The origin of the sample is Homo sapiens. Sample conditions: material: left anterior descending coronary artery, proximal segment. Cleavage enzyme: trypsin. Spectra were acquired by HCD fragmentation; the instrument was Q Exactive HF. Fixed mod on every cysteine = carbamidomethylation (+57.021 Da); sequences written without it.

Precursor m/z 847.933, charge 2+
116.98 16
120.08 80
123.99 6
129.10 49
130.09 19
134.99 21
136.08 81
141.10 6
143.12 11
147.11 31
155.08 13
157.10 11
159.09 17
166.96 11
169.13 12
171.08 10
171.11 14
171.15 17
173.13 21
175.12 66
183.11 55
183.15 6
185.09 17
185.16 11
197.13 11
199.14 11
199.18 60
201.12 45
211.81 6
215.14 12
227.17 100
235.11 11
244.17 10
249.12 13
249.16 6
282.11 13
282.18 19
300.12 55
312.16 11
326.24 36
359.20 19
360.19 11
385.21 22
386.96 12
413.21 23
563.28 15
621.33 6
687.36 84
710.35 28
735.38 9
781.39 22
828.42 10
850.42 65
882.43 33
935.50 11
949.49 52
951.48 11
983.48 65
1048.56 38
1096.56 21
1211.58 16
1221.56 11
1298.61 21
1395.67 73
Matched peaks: 120.08: immonium F | 173.13: a2 | 175.12: y1 | 183.11: b2-H2O | 201.12: b2 | 282.11: internal PSD-H2O | 282.18: b3-H2O | 300.12: internal PSD | 385.21: internal TVPS | 413.21: internal PSDI | 563.28: y5 | 710.35: y6 | 781.39: y7 | 882.43: y8 | 983.48: y9 | 1096.56: y10 | 1211.58: y11 | 1298.61: y12 | 1395.67: y13
Peptide: VTVPSDITTAFSSVDR (0.99)
Modifications: none | Formula: C73H119N19O27 | Bond coverage: 11 of 15 | Organism: Homo sapiens | Precursor neutral mass: 1693.851 Da | Residues the ladder does not order: V1-T2, S12-D15